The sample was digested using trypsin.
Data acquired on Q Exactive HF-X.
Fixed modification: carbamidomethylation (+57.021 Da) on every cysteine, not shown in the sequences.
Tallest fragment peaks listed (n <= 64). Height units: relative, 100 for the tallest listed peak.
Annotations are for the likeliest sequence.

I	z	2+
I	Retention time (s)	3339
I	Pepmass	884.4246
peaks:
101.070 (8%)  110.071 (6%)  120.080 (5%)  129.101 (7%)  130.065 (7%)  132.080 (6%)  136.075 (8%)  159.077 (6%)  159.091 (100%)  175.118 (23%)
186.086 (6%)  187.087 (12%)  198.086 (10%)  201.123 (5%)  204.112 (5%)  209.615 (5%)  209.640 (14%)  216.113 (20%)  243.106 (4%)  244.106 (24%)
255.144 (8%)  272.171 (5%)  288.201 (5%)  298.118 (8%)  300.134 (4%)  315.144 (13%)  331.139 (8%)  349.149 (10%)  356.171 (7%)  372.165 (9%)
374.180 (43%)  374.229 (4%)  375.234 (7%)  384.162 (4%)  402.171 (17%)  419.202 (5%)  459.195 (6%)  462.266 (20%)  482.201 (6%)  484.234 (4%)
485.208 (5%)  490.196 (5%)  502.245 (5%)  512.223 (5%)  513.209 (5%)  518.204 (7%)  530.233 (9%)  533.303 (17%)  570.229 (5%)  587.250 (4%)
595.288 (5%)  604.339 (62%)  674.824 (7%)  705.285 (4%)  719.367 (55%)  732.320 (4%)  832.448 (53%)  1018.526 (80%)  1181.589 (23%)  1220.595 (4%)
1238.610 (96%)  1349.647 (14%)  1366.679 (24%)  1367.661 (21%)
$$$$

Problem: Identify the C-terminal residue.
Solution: Arginine (R).

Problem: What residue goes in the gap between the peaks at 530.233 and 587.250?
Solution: The step is 57.017; glycine (G) has residue mass 57.021 and matches it.

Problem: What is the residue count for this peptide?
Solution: It contains 16 residues.

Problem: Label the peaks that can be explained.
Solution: y1 +R at 175.118 | y2 +L at 288.201 | y3 +S at 375.234 | y4 +S at 462.266 | y5 +A at 533.303 | y6 +A at 604.339 | y7 +D at 719.367 | y8 +I at 832.448 | y9 +W at 1018.526 | y10 +Y at 1181.589 | y11 +G at 1238.610 | y12 +Q at 1366.679 | b2 +AS at 159.077 | b4 +GW at 402.171 | b5 +Q at 530.233 | b6 +G at 587.250 | y11-H2O at 1220.595 | y12-NH3 at 1349.647 | y12-H2O^2+ at 674.824 | b3-H2O at 198.086 | b4-H2O at 384.162 | b5-H2O at 512.223 | b5-NH3 at 513.209 | b6-NH3 at 570.229 | a4 at 374.180 | internal QG at 186.086 | internal SL at 201.123 | internal GW-CO at 216.113 | internal GW at 244.106 | internal WQ at 315.144 | internal SGW at 331.139 | internal QGY at 349.149 | internal GWQ at 372.165 | internal SGWQ at 459.195 | imm. Q at 101.070 | imm. Y at 136.075 | imm. W at 159.091

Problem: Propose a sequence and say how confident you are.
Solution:
- ASGWQGYWIDAASSLR (prob. 99%)